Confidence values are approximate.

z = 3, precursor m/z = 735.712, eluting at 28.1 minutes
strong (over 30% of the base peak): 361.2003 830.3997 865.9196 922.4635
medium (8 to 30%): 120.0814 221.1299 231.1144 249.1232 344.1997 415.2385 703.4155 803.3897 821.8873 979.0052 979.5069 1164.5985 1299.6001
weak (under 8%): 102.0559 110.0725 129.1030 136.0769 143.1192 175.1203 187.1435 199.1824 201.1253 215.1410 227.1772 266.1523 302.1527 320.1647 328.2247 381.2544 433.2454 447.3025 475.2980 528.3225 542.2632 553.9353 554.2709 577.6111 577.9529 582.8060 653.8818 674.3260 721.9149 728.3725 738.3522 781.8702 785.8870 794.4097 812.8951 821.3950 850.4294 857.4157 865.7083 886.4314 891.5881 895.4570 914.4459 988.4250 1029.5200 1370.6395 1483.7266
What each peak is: [(175.1203, "y1 +R"), (361.2003, "y2 +W"), (803.3897, "y6"), (674.3260, "y12++"), (738.3522, "y13++ +Q"), (781.8702, "y14++ +S"), (830.3997, "y15++ +P"), (865.9196, "y16++ +A"), (922.4635, "y17++ +L"), (979.0052, "y18++ +I"), (1029.5200, "y19++ +T"), (249.1232, "b2 +FT"), (475.2980, "b4 +IL"), (988.4250, "y8-NH3"), (821.3950, "y15-H2O++"), (821.8873, "y15-NH3++"), (857.4157, "y16-NH3++"), (231.1144, "b2-H2O"), (344.1997, "b3-H2O"), (528.3225, "b5-H2O"), (914.4459, "b18-NH3++"), (221.1299, "a2"), (447.3025, "a4"), (187.1435, "int TI-CO"), (199.1824, "int IL-CO"), (215.1410, "int TI"), (227.1772, "int IL"), (328.2247, "int TIL"), (120.0814, "F immonium"), (979.5069, "y18++ 13C")]
Proposed peptide: FTILAPSQATAVSDNGRDWR
ID confidence: high
Competing matches: -
Elemental formula: C96H149N29O31
Calculated monoisotopic mass: 2204.0974 Da
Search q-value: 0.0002
Observed mass: 2204.114 Da

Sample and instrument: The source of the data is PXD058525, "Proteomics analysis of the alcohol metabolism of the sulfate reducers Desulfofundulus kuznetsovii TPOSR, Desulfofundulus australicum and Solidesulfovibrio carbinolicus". Recorded for this sample: material: cells; genotype: wild type; treatment: electron donor: ethanol; dose: 20 mM; medium: sulfate basal medium with cobalt and vitamin B12; time: mid-exponential phase. Protein cleavage by trypsin. Instrument: Orbitrap Exploris 480 (fragmentation by HCD).